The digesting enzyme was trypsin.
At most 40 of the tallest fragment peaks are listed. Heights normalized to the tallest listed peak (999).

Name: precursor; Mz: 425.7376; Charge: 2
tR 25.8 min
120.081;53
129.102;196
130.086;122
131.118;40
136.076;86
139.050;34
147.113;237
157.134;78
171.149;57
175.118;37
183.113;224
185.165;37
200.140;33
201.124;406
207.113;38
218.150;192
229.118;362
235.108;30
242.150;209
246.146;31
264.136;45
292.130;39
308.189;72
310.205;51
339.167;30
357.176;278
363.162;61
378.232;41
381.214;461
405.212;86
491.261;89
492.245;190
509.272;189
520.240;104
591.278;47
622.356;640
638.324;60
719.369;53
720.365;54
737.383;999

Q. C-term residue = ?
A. The residue is lysine (K).

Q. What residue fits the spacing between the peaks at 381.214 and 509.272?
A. The residue mass of glutamine (Q) is 128.059, which matches the gap of 128.058.

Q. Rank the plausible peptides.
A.
#1 LDLQYAK [almost certain]

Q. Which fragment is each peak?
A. 147.113 is y1 +K; 218.150 is y2 +A; 381.214 is y3 +Y; 509.272 is y4 +Q; 622.356 is y5 +L; 737.383 is y6 +D; 229.118 is b2 +LD; 129.102 is y1-H2O; 130.086 is y1-NH3; 200.140 is y2-H2O; 491.261 is y4-H2O; 492.245 is y4-NH3; 719.369 is y6-H2O; 201.124 is a2; 207.113 is int YA-CO; 235.108 is int YA; 242.150 is int LQ; 264.136 is int QY-CO; 292.130 is int QY; 357.176 is int DLQ; 405.212 is int LQY; 520.240 is int DLQY; 136.076 is Imm-Y

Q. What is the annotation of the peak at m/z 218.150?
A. m/z 218.150 is due to y2, that is, the last 2 residues (AK), charge 1+.

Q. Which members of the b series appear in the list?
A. b2.

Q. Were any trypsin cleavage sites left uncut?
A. It has none.

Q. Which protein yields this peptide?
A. Plectin (PLEC, Q15149), residues 734 to 740.